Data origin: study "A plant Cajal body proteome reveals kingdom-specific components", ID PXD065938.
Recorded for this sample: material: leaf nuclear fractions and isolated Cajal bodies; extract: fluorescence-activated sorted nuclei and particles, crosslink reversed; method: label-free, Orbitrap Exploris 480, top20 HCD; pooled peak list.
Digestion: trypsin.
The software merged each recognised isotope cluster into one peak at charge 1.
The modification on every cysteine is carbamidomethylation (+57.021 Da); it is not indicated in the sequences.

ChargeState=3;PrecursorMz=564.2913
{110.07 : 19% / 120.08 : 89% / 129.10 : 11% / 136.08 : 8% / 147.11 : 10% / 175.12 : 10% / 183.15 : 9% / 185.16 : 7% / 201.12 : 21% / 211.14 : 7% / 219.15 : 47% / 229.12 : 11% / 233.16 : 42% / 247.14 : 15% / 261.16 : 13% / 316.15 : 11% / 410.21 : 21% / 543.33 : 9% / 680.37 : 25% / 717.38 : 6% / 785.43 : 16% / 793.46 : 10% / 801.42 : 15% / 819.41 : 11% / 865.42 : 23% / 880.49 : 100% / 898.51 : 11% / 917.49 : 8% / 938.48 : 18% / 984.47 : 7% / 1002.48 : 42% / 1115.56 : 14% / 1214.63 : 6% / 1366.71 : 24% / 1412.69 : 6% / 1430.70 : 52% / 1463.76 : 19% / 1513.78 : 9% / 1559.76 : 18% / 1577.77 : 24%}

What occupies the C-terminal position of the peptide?
Arginine (R).

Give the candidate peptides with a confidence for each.
LFTDVIHSTLM[+15.9949]QGGR
Assignment confidence: confident
Alternative assignments: none

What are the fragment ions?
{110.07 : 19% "imm. H" / 120.08 : 89% "imm. F" / 129.10 : 11% "?" / 136.08 : 8% "?" / 147.11 : 10% "?" / 175.12 : 10% "y1+" / 183.15 : 9% "?" / 185.16 : 7% "?" / 201.12 : 21% "?" / 211.14 : 7% "?" / 219.15 : 47% "?" / 229.12 : 11% "?" / 233.16 : 42% "a2+" / 247.14 : 15% "?" / 261.16 : 13% "b2+" / 316.15 : 11% "int TDV" / 410.21 : 21% "?" / 543.33 : 9% "?" / 680.37 : 25% "?" / 717.38 : 6% "?" / 785.43 : 16% "?" / 793.46 : 10% "?" / 801.42 : 15% "y8-CH4SO+" / 819.41 : 11% "?" / 865.42 : 23% "y8+" / 880.49 : 100% "?" / 898.51 : 11% "?" / 917.49 : 8% "?" / 938.48 : 18% "y9-CH4SO+" / 984.47 : 7% "y9-H2O+" / 1002.48 : 42% "y9+" / 1115.56 : 14% "y10+" / 1214.63 : 6% "y11+" / 1366.71 : 24% "y13-CH4SO+" / 1412.69 : 6% "y13-H2O+" / 1430.70 : 52% "y13+" / 1463.76 : 19% "?" / 1513.78 : 9% "y14-CH4SO+" / 1559.76 : 18% "y14-H2O+" / 1577.77 : 24% "y14+"}

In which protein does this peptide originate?
Cleavage and polyadenylation specificity factor subunit 3-I-like (LOC104235738, A0A1U7XMY6, Nicotiana sylvestris), residues 210 to 224 (other genes whose proteins hold it: 4).

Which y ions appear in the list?
y1, y8, y9, y10, y11, y13 and y14.